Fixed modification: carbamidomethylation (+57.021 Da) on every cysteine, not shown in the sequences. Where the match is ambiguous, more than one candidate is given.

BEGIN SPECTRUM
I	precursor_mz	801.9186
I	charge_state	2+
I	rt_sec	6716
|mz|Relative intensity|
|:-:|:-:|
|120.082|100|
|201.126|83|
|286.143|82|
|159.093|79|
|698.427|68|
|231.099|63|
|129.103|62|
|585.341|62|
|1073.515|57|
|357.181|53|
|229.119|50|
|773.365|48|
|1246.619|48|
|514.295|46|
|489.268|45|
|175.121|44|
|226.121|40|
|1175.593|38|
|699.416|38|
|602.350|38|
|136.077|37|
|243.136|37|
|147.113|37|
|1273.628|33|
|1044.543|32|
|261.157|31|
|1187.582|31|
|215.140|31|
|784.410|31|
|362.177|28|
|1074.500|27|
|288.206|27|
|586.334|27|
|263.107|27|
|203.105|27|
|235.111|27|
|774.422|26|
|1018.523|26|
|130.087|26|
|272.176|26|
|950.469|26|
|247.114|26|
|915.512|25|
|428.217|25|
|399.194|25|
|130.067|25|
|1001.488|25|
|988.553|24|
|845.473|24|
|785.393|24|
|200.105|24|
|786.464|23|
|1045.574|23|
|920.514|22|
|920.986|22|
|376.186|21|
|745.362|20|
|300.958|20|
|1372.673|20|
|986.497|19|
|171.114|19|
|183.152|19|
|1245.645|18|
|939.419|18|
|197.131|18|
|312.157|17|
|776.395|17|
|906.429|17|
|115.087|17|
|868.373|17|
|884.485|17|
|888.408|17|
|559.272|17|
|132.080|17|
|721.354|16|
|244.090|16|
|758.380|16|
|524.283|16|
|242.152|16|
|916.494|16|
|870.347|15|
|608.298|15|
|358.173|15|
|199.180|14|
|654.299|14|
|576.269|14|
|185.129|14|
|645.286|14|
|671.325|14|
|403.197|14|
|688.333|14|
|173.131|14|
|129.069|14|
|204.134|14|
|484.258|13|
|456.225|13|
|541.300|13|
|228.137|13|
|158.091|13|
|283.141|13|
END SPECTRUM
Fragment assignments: y(1) +K (147.113) | y(2) +N (261.157) | y(3) +D (376.186) | y(4) +L (489.268) | y(5) +I (602.350) | y(7) +AL (786.464) | y(8) +E (915.512) | y(9) +E (1044.543) | y(10) +M (1175.593) | y(11) +A (1246.619) | b(2) +DL (229.119) | b(3) +G (286.143) | b(4) +A (357.181) | b(5) +A (428.217) | y(1)-H2O (129.103) | y(1)-NH3 (130.087) | y(3)-H2O (358.173) | a(2) (201.126) | internal GAA (200.105) | internal LGA (242.152)
Peptide call: DLGAAMEEALILDNK - very high
Mods: none | Molecular formula: C68H115N17O25S | Bond coverage: 12 of 14 | Organism: Homo sapiens | Observed mass: 1601.823 Da | Termini: one end was not made by the enzyme | Stretches of unproven order: D1-L2, A9-L10

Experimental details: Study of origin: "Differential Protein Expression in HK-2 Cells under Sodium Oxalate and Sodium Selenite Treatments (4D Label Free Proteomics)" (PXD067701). Species sampled: Homo sapiens. Urea lysis, FASP trypsin digestion; nanoLC (EASY nLC 1200, 30 cm C18, 150 min gradient) on Q Exactive HF-X, data-dependent acquisition, HCD top 60. The sample: strain: HK-2; material: cells. The proteins underwent trypsin digestion. Peptides were fragmented with HCD.